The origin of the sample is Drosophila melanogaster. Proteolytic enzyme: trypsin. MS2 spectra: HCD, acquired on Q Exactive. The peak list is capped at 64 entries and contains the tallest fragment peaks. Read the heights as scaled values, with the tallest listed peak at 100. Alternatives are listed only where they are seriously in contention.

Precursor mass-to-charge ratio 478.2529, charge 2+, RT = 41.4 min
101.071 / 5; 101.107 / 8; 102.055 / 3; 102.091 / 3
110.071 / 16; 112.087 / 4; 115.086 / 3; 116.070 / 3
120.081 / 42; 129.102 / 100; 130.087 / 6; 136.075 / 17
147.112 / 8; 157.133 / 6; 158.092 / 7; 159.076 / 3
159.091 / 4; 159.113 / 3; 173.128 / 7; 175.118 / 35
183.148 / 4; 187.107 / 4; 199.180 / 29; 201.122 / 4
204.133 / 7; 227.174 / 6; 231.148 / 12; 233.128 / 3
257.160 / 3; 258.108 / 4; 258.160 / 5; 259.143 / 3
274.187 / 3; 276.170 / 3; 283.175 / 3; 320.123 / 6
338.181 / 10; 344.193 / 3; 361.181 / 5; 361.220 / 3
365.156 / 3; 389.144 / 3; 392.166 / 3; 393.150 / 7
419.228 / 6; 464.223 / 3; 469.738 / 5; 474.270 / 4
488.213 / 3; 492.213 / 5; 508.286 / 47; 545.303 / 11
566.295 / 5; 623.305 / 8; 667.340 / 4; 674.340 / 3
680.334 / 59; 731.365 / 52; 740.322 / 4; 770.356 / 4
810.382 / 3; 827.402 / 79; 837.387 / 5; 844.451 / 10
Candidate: KFGDFSVR, probability 99%
Mods: none
Elemental formula: C44H66N12O12
Error: -1.1 ppm
Intensity explained: 44%
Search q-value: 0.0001
Protein match: RNA-binding protein spenito (nito, Q7KMJ6)
Residues: 125-132
Organism: Drosophila melanogaster
Observed mass: 954.491 Da
Annotation: 101.11 is a1, 112.09 is immonium R-NH3, 120.08 is immonium F, 158.09 is y1-NH3, 159.11 is int(SV-CO), 175.12 is y1, 187.11 is int(SV), 257.16 is y2-NH3, 258.16 is b2-H2O, 259.14 is b2-NH3, 274.19 is y2, 276.17 is b2, 320.12 is int(FGD), 344.19 is y3-NH3, 361.22 is y3, 469.74 is p-NH3^2, 508.29 is y4, 680.33 is y6, 810.38 is y7-NH3, 827.40 is y7